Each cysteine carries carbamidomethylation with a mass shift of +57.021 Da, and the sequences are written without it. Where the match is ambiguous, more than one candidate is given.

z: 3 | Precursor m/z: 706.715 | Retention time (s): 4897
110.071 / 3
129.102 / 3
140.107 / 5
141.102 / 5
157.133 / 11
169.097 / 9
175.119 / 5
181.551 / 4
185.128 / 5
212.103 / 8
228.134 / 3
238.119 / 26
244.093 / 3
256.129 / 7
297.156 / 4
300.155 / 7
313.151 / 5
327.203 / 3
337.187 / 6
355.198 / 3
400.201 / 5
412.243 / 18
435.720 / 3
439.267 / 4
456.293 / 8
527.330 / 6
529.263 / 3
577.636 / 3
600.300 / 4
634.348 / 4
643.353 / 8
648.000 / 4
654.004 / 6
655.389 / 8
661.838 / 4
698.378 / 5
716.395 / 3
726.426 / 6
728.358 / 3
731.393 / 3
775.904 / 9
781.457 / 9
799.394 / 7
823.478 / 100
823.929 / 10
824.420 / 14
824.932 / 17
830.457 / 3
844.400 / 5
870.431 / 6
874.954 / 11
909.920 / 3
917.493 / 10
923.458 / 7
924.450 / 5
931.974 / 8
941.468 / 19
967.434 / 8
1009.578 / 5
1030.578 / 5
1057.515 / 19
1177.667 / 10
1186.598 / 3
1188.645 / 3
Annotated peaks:
y7: 823.478
b9: 941.468
y7++: 412.243
y11: 1177.667
AP internal: 169.097
y3: 456.293
y5: 655.389
b4-H2O++: 256.129
b9-H2O: 923.458
b7: 799.394
y6: 726.426
b8: 870.431
y4: 527.330
y9: 1009.578
b9-NH3: 924.450
AP-CO internal: 141.102
b7++: 400.201
y1: 175.119
y3-NH3: 439.267
PAQ internal: 297.156
b5: 600.300
b4: 529.263
b2: 244.093
b6: 728.358
PASV internal: 355.198
b8++: 435.720
Proposed peptides:
1. DQTK(+56.03)AQAAAPASVPAQAPK(+56.03)R - moderate
Precursor neutral mass: 2117.123 Da

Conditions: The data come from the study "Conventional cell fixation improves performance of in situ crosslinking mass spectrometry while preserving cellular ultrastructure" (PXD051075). The study covers Escherichia coli and Homo sapiens. The peptides result from digestion with trypsin. Setup: Orbitrap Eclipse, HCD.